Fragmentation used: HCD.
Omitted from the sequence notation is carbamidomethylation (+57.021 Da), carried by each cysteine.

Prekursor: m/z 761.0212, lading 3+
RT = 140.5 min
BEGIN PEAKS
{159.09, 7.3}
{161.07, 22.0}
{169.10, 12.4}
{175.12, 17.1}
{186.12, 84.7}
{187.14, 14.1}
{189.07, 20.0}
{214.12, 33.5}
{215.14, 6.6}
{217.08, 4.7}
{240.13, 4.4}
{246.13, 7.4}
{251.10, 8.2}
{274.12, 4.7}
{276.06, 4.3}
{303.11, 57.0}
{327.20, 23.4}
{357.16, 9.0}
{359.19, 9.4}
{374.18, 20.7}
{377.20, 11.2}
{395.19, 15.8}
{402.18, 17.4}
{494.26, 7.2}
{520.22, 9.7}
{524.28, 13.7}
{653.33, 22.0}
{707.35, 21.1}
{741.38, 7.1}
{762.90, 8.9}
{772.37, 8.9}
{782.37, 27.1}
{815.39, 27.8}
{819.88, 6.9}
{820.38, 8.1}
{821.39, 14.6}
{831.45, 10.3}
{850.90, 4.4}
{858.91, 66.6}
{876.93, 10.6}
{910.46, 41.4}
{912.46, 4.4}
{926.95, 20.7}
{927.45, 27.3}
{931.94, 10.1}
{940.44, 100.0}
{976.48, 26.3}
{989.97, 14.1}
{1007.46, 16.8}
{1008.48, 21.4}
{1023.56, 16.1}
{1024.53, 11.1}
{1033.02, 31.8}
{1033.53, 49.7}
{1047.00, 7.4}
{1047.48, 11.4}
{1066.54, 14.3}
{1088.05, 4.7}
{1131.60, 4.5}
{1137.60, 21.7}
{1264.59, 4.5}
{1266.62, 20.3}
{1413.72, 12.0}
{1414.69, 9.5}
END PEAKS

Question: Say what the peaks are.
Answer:
mz,ion
161.07,a2
175.12,y1
186.12,int. NV-CO
189.07,b2
214.12,int. NV
217.08,int. SE
251.10,int. YS
303.11,b3
374.18,a4
402.18,b4
524.28,y4
653.33,y5
707.35,y11++
782.37,y6
815.39,y13++
858.91,y14++
910.46,y7
940.44,y15++
989.97,y16++
1047.00,y17++
1137.60,y9

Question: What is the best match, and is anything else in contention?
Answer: GMNVYSSEFENIKEEYSVR
Estimated confidence: 0.99